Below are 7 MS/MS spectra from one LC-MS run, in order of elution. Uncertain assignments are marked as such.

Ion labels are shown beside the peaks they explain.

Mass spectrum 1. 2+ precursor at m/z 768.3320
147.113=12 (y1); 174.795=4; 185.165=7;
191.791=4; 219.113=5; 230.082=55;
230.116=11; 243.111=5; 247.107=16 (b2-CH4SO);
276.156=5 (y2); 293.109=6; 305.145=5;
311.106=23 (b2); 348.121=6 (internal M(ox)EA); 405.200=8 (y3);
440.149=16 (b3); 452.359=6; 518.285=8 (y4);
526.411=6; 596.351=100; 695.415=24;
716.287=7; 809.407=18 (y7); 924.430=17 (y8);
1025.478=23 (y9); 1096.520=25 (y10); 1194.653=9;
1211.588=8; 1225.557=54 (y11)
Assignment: YM(ox)EATDGSFIEEK, probability 99%
Mods: oxidation on M2; Elemental formula: C66H98N14O26S; Precursor neutral mass: 1534.649 Da

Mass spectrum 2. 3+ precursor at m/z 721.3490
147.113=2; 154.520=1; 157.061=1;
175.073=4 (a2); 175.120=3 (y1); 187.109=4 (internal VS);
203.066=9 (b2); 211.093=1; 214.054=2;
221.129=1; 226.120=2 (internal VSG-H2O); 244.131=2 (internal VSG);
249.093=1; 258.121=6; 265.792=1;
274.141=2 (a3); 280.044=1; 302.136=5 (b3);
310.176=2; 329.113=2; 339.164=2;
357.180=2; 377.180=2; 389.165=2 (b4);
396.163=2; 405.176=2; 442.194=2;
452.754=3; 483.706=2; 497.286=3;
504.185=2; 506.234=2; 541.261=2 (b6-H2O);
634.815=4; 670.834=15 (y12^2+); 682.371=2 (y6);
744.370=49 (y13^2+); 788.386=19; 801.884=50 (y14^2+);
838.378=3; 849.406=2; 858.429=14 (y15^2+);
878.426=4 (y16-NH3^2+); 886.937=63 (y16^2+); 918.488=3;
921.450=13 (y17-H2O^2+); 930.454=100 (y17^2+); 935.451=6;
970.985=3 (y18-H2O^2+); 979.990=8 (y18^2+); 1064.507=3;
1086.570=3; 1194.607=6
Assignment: SDVSGLDFGTENTRPVHSSR picked at isotope +1, probability 90%
Mods: none; Elemental formula: C89H141N29O34; Precursor neutral mass: 2161.025 Da (M+1 peak)

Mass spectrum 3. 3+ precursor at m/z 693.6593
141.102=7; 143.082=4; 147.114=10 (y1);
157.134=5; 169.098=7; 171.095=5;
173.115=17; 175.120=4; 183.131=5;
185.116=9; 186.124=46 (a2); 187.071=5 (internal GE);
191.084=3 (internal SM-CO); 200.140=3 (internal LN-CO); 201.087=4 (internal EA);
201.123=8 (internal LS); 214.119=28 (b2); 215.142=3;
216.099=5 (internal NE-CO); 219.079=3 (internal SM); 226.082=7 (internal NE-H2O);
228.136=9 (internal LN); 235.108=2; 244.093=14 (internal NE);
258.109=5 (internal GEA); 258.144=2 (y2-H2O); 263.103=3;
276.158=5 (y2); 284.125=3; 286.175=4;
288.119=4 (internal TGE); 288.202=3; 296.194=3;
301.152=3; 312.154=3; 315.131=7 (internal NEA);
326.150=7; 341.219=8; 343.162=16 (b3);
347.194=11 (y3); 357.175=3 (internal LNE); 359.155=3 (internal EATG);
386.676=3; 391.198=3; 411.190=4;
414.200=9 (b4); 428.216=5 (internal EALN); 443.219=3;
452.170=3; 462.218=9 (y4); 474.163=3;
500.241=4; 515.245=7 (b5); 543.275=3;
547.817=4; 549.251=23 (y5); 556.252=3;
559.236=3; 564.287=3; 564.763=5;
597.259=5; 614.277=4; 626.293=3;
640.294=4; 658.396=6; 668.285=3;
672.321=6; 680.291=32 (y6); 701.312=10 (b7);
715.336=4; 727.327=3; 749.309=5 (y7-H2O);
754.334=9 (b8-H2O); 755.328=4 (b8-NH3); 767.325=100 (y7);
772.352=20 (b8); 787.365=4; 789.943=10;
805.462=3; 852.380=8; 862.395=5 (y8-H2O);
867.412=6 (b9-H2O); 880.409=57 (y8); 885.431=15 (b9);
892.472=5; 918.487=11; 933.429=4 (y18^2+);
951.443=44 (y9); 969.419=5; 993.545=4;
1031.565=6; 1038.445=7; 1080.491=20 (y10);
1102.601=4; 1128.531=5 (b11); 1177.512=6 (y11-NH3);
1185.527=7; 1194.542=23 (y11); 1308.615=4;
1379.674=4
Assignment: NVEATGEALNEALSMSDAEK, probability 99%
Mods: none; Elemental formula: C84H139N23O36S; Protein match: Probable alpha,alpha-trehalose-phosphate synthase [UDP-forming] 7 (TPS7, Q9LMI0); Residues: 492-511; Precursor neutral mass: 2077.956 Da

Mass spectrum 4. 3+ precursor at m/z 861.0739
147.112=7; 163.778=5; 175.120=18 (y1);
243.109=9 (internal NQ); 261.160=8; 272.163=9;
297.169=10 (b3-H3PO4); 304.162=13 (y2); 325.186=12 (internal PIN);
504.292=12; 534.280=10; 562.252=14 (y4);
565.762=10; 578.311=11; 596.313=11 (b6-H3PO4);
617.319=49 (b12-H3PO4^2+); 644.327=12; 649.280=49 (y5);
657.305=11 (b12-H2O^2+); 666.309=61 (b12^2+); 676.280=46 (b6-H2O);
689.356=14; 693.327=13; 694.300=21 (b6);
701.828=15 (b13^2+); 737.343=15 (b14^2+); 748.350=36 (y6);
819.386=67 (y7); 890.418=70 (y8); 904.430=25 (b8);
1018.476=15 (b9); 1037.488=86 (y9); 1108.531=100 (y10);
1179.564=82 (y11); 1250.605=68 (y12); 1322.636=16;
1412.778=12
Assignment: RS(ph)APTTPINQNAAAAFAAVSEEER, probability 80%; alternatively RSAPTT(ph)PINQNAAAAFAAVSEEER, probability 10%
Precursor neutral mass: 2580.200 Da

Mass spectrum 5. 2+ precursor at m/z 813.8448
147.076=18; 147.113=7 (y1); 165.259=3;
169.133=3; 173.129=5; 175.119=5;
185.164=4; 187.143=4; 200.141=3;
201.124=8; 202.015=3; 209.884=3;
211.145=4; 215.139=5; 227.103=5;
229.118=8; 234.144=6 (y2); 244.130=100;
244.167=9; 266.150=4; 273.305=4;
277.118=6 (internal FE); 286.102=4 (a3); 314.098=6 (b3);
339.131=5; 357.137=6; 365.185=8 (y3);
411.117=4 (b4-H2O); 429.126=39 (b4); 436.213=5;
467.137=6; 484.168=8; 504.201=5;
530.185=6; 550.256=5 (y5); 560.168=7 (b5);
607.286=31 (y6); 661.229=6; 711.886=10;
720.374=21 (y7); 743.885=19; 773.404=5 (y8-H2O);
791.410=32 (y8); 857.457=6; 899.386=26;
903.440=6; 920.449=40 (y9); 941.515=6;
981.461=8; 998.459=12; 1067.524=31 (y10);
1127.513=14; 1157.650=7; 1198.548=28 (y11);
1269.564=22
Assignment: SD(-h2o)EDMFEAIGNAMSK, probability 40%; alternatively S(-h2o)DEDMFEAIGNAMSK, probability 20%; alternatively SDED(-h2o)MFEAIGNAMSK, probability 15%; alternatively SDE(-h2o)DMFEAIGNAMSK, probability 15%
Protein match: Probable alpha,alpha-trehalose-phosphate synthase [UDP-forming] 7 (TPS7, Q9LMI0); Residues: 781-795; Precursor neutral mass: 1625.675 Da

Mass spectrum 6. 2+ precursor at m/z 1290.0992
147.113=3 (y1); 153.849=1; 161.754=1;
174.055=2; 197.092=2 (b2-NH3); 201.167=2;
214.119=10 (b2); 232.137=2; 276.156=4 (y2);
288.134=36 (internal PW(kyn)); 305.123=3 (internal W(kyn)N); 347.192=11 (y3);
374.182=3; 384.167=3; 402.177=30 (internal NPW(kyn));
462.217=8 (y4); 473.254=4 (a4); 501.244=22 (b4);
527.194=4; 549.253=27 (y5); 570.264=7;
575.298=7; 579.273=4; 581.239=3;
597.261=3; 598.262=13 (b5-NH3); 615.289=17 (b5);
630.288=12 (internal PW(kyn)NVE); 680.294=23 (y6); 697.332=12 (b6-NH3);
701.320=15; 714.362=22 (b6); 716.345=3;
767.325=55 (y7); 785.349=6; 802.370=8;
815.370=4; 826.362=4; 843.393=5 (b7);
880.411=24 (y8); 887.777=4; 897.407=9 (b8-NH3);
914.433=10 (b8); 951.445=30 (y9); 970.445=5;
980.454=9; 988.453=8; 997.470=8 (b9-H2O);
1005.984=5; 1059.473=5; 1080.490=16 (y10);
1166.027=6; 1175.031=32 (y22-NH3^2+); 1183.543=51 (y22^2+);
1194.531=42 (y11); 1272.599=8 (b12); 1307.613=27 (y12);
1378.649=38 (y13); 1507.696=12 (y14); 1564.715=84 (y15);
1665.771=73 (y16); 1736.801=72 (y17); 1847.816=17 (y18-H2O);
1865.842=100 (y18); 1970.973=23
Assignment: VNPW(kyn)NVEATGEALNEALSMSDAEK, probability 90%
Mods: oxidation to kynurenine on W4; Elemental formula: C108H171N29O42S; Protein match: Probable alpha,alpha-trehalose-phosphate synthase [UDP-forming] 7 (TPS7, Q9LMI0); Residues: 488-511; Precursor neutral mass: 2578.184 Da

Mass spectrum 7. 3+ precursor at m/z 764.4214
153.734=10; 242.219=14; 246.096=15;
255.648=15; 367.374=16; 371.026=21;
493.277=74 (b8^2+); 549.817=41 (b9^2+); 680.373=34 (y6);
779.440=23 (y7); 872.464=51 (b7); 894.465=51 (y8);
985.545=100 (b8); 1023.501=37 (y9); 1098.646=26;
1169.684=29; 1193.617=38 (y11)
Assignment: RQTELPFLLAVEDVFSITGR, probability 90%
Mods: none; Elemental formula: C104H167N27O31; Precursor neutral mass: 2290.242 Da

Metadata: The analysed material came from Arabidopsis thaliana. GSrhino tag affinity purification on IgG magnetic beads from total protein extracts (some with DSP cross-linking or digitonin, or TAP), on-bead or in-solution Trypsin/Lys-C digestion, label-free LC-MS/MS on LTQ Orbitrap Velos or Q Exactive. Protein cleavage by trypsin.